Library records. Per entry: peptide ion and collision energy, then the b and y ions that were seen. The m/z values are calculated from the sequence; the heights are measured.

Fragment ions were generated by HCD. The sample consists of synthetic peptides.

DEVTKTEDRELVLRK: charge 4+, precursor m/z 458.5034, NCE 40
147.11 13 y1
208.65 1 y3++
245.08 27 b2
253.17 2 y6+++
303.21 4 y2
314.73 1 y5++
343.55 1 y8+++
344.15 1 b3
416.30 15 y3
420.24 3 y10+++
457.30 12 y7++
462.94 5 y11+++
496.62 4 y12+++
514.81 21 y8++
515.37 4 y4
529.65 2 y13+++
579.34 15 y9++
628.45 3 y5
629.86 100 y10++
693.91 24 y11++
744.43 21 y12++
757.49 4 y6

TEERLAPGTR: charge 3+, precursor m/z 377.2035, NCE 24
175.12 4 y1
215.62 46 y4++
231.10 11 b2
251.14 1 y5++
258.62 4 b4++
276.17 2 y2
315.17 7 b5++
333.19 21 y3
350.68 5 b6++
360.14 1 b3
385.74 8 y7++
430.24 100 y4
450.26 92 y8++
501.28 5 y5
514.78 63 y9++
516.24 10 b4
614.36 2 y6
629.33 15 b5
700.36 22 b6
854.44 1 b8

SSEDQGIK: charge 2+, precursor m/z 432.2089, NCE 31
147.11 84 y1
175.07 38 b2
260.20 21 y2
317.22 33 y3
345.18 2 y6++
388.69 2 y7++
445.28 40 y4
560.30 74 y5
689.35 100 y6
776.38 45 y7

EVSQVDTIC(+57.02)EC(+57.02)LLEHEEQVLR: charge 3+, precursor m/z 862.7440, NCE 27
175.12 4 y1
229.12 20 b2
288.20 2 y2
316.15 4 b3
387.27 2 y3
444.21 10 b4
455.74 2 y7++
515.33 2 y4
543.28 8 b5
576.80 2 y9++
633.35 1 y10++
644.37 3 y5
713.36 7 y11++
773.42 4 y6
777.88 6 y12++
857.90 42 y13++
910.47 8 y7
914.44 20 y14++
964.96 28 y15++
1022.48 100 y16++
1039.52 8 y8
1072.01 53 y17++
1136.04 5 y18++
1152.60 3 y9
1179.56 32 y19++
1265.68 2 y10
1425.72 2 y11
1714.79 2 y13

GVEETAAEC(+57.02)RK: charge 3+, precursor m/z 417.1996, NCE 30
147.11 8 y1
157.10 59 b2
232.13 3 y3++
286.14 3 b3
296.65 5 y4++
303.21 7 y2
332.17 39 y5++
367.68 50 y6++
418.21 88 y7++
463.24 50 y3
482.73 36 y8++
516.23 3 b5
547.25 80 y9++
552.24 1 b10++
592.29 62 y4
663.32 100 y5
734.36 55 y6
835.41 51 y7
947.38 4 b9
964.45 2 y8

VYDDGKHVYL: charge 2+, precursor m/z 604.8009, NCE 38
132.10 21 y1
263.14 33 b2
295.17 63 y2
378.17 8 b3
531.29 42 y4
659.39 7 y5
678.31 8 b6
716.41 9 y6
815.37 100 b7
831.44 11 y7
914.44 13 b8
946.46 33 y8
1109.53 15 y9

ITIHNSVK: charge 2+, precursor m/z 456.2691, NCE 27
147.11 25 y1
215.14 50 b2
246.18 3 y2
290.17 1 b5++
292.66 20 y5++
333.21 5 y3
333.68 3 b6++
349.20 59 y6++
383.22 1 b7++
399.73 100 y7++
447.26 50 y4
465.28 6 b4
579.32 4 b5
584.32 82 y5
666.36 9 b6
697.40 98 y6
765.43 8 b7
798.45 76 y7

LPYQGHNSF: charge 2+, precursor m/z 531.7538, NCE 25
166.09 25 y1
211.14 13 b2
253.12 29 y2
348.68 2 b6++
367.16 4 y3
374.21 4 b3
405.70 19 b7++
426.69 12 y7++
449.21 39 b8++
475.21 100 y8++
502.27 3 b4
504.22 2 y4
561.24 9 y5
689.30 10 y6
696.35 9 b6
852.36 30 y7
897.42 6 b8
949.42 24 y8

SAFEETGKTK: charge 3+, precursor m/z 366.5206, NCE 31
147.11 68 y1
159.08 68 b2
248.16 38 y2
267.67 9 y5++
376.26 11 y3
433.28 52 y4
470.24 18 y8++
505.76 3 y9++
534.32 76 y5
663.37 100 y6
792.41 76 y7

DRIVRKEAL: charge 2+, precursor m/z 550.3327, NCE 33
203.14 3 y2
272.14 5 b2
320.70 2 b5++
384.75 5 b6++
449.27 12 b7++
460.28 5 y4
484.79 7 b8++
492.82 100 y8++
640.39 3 b5
715.45 5 y6
828.53 13 y7

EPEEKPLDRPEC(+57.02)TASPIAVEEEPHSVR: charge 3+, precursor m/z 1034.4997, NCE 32
175.12 5 y1
227.10 3 b2
356.15 4 b3
485.19 2 b4
613.28 2 b5
938.45 4 b8
1060.52 2 b19++
1082.53 100 y19++
1140.04 7 y20++
1196.58 3 y21++
1245.11 56 y22++
1309.16 3 y23++
1373.68 2 y24++
1438.20 1 y25++

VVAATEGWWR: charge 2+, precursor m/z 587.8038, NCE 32
175.12 4 y1
199.14 36 b2
270.18 15 b3
341.22 2 b4
361.20 3 y2
417.70 1 y6++
453.22 1 y7++
538.27 1 y9++
547.28 3 y3
604.30 19 y4
733.34 12 y5
834.39 26 y6
905.43 26 y7
976.46 100 y8
1075.53 5 y9